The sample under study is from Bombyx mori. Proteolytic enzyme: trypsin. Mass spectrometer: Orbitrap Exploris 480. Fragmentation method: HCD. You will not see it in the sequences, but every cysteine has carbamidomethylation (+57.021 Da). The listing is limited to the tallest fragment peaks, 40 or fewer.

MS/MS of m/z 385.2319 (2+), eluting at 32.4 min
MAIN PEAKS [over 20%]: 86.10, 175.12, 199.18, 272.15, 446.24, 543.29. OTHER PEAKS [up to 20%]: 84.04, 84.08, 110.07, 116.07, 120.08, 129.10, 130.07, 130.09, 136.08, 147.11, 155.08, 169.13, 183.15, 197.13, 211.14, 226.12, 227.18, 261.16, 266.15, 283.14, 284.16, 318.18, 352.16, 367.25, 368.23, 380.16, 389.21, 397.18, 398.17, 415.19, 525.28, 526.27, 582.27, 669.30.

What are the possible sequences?
ILPGAGNK
Certainty: 99%
Other candidates: none found

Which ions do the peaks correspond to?
- 86.10: immonium L/I
- 543.29: y6+
- 199.18: a2+
- 272.15: y6++
- 446.24: y5+
- 129.10: y1-H2O+
- 84.08: immonium K-NH3
- 227.18: b2+
- 147.11: y1+
- 226.12: PGA internal
- 283.14: PGAG internal
- 389.21: y4+
- 155.08: PG internal
- 318.18: y3+
- 130.09: y1-NH3+
- 397.18: PGAGN internal
- 526.27: y6-NH3+
- 183.15: LP-CO internal
- 211.14: LP internal
- 261.16: y2+

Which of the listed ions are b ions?
b2.

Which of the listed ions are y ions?
y1, y2, y3, y4, y5 and y6.

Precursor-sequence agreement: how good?
By calculation the m/z is 385.2320, which means an error of -0.2 ppm.